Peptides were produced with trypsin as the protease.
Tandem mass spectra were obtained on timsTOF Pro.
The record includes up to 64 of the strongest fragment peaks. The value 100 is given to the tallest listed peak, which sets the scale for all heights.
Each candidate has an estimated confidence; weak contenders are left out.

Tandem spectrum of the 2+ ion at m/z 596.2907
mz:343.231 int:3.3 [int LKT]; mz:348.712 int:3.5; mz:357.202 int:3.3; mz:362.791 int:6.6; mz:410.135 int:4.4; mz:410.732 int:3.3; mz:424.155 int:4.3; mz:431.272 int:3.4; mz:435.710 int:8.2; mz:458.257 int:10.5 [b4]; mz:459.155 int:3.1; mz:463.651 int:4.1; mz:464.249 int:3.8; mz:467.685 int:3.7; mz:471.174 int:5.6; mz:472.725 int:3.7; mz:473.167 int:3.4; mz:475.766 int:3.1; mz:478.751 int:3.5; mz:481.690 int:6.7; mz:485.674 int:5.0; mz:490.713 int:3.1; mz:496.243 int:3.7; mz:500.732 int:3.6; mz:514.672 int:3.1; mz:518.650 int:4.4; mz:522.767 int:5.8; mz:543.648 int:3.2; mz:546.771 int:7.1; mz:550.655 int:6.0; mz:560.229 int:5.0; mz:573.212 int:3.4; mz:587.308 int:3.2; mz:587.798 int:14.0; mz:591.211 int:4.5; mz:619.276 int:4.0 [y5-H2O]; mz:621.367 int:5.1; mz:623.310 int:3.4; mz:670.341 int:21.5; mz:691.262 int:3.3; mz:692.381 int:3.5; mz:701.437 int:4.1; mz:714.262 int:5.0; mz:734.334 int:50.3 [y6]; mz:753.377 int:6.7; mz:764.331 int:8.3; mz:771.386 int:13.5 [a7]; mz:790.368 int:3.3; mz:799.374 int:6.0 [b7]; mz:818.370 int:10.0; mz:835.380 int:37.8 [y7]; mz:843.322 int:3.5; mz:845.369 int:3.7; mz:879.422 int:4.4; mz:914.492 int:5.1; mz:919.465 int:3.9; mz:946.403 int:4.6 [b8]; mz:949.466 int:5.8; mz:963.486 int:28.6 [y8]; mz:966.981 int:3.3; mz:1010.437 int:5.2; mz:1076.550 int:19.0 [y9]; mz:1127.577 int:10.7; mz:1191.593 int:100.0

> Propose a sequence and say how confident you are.
DLKTPEDM(+15.99)VK [99%]

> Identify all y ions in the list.
y6, y7, y8 and y9.